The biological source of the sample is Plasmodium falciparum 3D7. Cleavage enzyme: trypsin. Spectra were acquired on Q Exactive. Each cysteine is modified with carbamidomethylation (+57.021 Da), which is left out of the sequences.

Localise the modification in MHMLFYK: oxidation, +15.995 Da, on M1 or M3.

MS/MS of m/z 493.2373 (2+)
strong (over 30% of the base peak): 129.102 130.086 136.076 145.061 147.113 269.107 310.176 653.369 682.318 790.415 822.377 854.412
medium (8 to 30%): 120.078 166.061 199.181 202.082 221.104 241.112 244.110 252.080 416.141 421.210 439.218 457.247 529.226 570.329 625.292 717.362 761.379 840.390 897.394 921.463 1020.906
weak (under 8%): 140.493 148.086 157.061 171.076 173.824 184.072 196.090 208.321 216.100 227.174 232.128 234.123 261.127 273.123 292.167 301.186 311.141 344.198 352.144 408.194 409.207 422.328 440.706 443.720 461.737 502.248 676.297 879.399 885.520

The modified residue is M3: MHM[Oxidation]LFYK. Ion evidence (b2 at 269.107 and y5 at 717.362) fits M3, not M1.

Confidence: 0.99
Identified fragments: {"120.08": "imm(F)", "129.10": "y1-H2O", "130.09": "y1-NH3", "136.08": "imm(Y)", "147.11": "y1", "241.11": "a2", "269.11": "b2", "292.17": "y2-H2O", "310.18": "y2", "352.14": "b3-CH4SO", "408.19": "internal M[Oxidation]LF", "416.14": "b3", "457.25": "y3", "529.23": "b4", "570.33": "y4", "653.37": "y5-CH4SO", "676.30": "b5", "717.36": "y5"}